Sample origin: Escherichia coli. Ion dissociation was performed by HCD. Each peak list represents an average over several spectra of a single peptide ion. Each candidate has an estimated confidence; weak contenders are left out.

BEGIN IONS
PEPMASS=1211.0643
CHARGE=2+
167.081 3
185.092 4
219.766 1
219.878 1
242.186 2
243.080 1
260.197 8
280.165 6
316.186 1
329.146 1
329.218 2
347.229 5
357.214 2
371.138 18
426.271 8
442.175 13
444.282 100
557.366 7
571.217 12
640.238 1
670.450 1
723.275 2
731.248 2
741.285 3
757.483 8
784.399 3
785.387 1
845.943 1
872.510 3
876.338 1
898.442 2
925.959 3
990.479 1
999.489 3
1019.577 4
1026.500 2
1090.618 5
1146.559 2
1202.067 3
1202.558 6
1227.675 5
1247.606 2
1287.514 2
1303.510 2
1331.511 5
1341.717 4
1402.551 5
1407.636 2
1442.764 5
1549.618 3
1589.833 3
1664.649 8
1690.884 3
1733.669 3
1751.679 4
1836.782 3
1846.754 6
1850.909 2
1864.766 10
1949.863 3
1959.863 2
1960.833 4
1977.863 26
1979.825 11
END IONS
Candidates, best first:
1) Q(-17.03)MQAEC(+57.02)TFTNHAFDSLIPSLK	very strong, 99%
Bond coverage: 18 of 20 | From protein: ABC transporter arginine-binding protein 1 (artJ, P30860) | Location: 57-77 | Organism: Escherichia coli | Stretches of unproven order: Q1-M2, L20-K21
Explained peaks: 260.20 is y2; 347.23 is y3; 444.28 is y4; 557.37 is y5; 670.45 is y6; 757.48 is y7; 872.51 is y8; 1019.58 is y9; 1090.62 is y10; 1227.68 is y11; 1341.72 is y12; 1442.76 is y13; 1589.83 is y14; 1690.88 is y15; 845.94 is y15++; 1850.91 is y16; 925.96 is y16++; 990.48 is y17++; 243.08 is b2; 371.14 is b3; 442.18 is b4; 571.22 is b5; 731.25 is b6; 1331.51 is b11; 1402.55 is b12; 1549.62 is b13; 1664.65 is b14; 1751.68 is b15; 876.34 is b15++; 1864.77 is b16; 1977.86 is b17; 242.19 is y2-H2O; 329.22 is y3-H2O; 426.27 is y4-H2O; 1733.67 is b15-H2O; 1846.75 is b16-H2O; 1960.83 is b17-NH3; 1303.51 is a11; 1836.78 is a16; 1949.86 is a17; 1202.07 is precursor-H2O++; 1202.56 is precursor-NH3++; 167.08 is PS-H2O internal; 185.09 is PS internal; 329.15 is QAE internal